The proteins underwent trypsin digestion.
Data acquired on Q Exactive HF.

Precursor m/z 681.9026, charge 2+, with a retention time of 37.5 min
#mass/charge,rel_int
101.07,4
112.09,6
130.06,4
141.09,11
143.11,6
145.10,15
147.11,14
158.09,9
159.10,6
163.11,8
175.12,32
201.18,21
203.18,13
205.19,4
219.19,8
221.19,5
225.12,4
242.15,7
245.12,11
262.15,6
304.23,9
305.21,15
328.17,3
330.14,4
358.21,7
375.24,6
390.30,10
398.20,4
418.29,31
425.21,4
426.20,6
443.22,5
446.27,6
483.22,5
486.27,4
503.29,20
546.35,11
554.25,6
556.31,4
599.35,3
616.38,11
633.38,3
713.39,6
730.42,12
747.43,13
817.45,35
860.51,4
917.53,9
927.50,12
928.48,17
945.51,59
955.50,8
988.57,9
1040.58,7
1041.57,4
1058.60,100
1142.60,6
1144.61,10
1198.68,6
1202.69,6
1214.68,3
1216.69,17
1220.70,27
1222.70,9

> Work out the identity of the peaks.
* 175.12 = y1 +R
* 262.15 = y2 +S
* 375.24 = y3 +L
* 446.27 = y4 +A
* 503.29 = y5 +G
* 616.38 = y6 +L
* 730.42 = y7 +N
* 817.45 = y8 +S
* 945.51 = y9 +Q
* 418.29 = b1 +[+304.2054]-I
* 546.35 = b2 +Q
* 633.38 = b3 +S
* 747.43 = b4 +N
* 860.51 = b5 +L
* 917.53 = b6 +G
* 988.57 = b7 +A
* 158.09 = y1-NH3
* 245.12 = y2-NH3
* 358.21 = y3-NH3
* 486.27 = y5-NH3
* 599.35 = y6-NH3
* 713.39 = y7-NH3
* 927.50 = y9-H2O
* 928.48 = y9-NH3
* 390.30 = a1
* 242.15 = internal-LGA
* 330.14 = internal-QSN
* 443.22 = internal-QSNL
* 101.07 = Imm-Q
* 112.09 = Imm-R-NH3
* 305.21 = cleaved tag

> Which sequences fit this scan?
{"[+304.2054]-IQSNLGALSR": "confident"}

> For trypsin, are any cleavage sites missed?
Missed sites: 0.

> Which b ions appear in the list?
b1, b2, b3, b4, b5, b6 and b7.

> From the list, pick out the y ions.
y1, y2, y3, y4, y5, y6, y7, y8 and y9.